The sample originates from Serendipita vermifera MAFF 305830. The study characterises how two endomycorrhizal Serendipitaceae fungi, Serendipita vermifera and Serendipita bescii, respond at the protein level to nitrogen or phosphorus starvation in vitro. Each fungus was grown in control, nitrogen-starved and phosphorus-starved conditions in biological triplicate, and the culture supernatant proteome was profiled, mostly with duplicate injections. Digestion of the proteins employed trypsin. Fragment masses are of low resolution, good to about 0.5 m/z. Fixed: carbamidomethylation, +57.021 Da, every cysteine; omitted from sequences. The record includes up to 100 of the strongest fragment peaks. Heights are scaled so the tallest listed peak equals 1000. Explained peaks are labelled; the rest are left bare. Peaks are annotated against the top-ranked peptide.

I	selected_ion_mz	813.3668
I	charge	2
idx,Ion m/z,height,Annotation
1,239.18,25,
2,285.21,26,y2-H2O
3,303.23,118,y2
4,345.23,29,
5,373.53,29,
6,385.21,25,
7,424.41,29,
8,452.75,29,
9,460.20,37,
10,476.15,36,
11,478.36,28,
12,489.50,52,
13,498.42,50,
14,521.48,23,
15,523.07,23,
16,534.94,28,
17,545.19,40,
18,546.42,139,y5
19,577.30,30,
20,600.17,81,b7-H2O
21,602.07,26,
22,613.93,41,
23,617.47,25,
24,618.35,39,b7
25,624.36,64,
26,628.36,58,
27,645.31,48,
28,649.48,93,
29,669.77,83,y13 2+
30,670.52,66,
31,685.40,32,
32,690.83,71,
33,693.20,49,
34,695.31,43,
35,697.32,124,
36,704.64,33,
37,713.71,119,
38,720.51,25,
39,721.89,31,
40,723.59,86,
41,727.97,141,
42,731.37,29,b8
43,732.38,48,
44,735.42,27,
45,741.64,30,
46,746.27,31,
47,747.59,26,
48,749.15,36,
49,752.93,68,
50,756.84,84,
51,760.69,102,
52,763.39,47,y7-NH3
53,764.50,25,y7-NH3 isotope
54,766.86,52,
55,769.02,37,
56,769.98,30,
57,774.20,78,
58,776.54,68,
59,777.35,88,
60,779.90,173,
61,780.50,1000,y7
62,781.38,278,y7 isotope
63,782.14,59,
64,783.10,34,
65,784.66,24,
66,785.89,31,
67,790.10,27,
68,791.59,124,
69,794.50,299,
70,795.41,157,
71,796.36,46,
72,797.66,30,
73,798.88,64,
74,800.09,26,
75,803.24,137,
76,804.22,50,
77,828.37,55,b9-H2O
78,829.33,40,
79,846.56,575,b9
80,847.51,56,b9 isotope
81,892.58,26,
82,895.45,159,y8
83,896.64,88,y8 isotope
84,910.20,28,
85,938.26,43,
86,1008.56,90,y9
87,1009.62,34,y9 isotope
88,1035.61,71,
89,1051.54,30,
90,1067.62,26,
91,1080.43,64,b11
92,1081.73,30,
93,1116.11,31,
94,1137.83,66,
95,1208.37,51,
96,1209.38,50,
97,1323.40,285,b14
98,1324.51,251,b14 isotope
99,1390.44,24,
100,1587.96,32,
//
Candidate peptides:
* ATDSGGELDPHGADQR (near certain)
PTMs: none; Intensity explained: 45%; Backbone bonds with an ion: 6 of 15; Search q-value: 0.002; Source protein: Macrofage activating glycoprotein (M408DRAFT_332704, A0A0C2W8Q9); Position in protein: 141-156; Species: Serendipita vermifera; Precursor neutral mass: 1624.719 Da; Stretches of unproven order: A1-D3, S4-E7, P10-H11, G12-D14, Q15-R16